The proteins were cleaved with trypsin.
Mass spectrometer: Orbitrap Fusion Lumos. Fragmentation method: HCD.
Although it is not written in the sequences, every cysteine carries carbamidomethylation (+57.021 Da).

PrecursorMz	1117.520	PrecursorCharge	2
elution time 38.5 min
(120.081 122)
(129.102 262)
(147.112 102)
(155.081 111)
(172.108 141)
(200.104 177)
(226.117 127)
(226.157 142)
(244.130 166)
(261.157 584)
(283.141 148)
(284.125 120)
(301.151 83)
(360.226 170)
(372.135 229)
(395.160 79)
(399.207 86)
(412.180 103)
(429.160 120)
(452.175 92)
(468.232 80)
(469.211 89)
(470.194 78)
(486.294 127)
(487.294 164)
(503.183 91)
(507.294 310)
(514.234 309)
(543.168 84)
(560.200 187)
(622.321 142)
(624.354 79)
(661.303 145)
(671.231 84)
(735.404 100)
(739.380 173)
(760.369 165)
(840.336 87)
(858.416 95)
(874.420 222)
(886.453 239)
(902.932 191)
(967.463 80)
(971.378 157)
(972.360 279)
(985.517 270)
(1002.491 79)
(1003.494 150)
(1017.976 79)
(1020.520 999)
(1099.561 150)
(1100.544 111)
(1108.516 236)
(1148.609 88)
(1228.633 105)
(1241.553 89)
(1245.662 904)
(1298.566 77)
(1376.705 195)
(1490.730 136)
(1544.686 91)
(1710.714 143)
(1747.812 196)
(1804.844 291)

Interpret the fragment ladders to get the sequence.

Precursor m/z 1117.520, charge 2+, neutral mass 2233.025 Da.

y series | from C-terminus | start H2O + H+ (19.018):
y1 147.112: +128.094 = K
y2 261.157: +114.045 = N
y3 360.226: +99.069 = V
y4 507.294: +147.068 = F
y5 622.321: +115.027 = D
y6 735.404: +113.083 = L/I
y 1020.520: +285.116 = a gap (residues unknown)
y 1148.609: +128.089 = K
y 1245.662: +97.053 = P
y 1376.705: +131.043 = M
y 1490.730: +114.025 = N
y 1747.812: +257.082 = tentatively C(+57.02) + P, or E + Q, order unknown
y 1804.844: +57.032 = G
Taking the last y ion from MH+ leaves 429.19 = a gap (residues unknown)

b series read N-terminus first; origin at a proton (1.007):
b2 200.104: +199.097 = tentatively A + Q, order unknown
b3 301.151: +101.047 = T

Across the two ladders, b 301.151 to the complement of y 1804.844: 129.04 = E

Reading, N- to C-terminus: [199.097 Da]TEG[257.082 Da]NMPK[285.116 Da]LDFVNK (unresolved stretches are given as masses). Read L as L or I.

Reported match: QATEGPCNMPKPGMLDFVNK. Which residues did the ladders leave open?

199.097: QA, 199.096 by calculation
257.082: PC(cam), 257.083 by calculation
285.116: PGM, 285.115 by calculation
The peptide's calculated mass is 2233.033 Da.

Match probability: 0.99
Peak annotations:
  147.112 y1
  261.157 y2
  360.226 y3
  507.294 y4
  622.321 y5
  735.404 y6
  1020.520 y9
  1148.609 y10
  1245.662 y11
  1376.705 y12
  1490.730 y13
  1747.812 y15
  874.420 y15²⁺
  1804.844 y16
  902.932 y16²⁺
  967.463 y17²⁺
  1017.976 y18²⁺
  200.104 b2
  301.151 b3
  129.102 y1-H2O
  244.130 y2-NH3
  1003.494 y9-NH3
  1228.633 y11-NH3
  283.141 b3-H2O
  284.125 b3-NH3
  412.180 b4-H2O
  469.211 b5-H2O
  470.194 b5-NH3
  840.336 b8-H2O
  971.378 b9-H2O
  972.360 b9-NH3
  1710.714 b16-NH3
  172.108 a2
  1108.516 prec-H2O²⁺
  155.081 int. GP
  226.157 int. PK
  372.135 int. PCN
  399.207 int. PGML
  514.234 int. PGMLD
  624.354 int. PKPGML
  661.303 int. PGMLDF
  120.081 Imm-F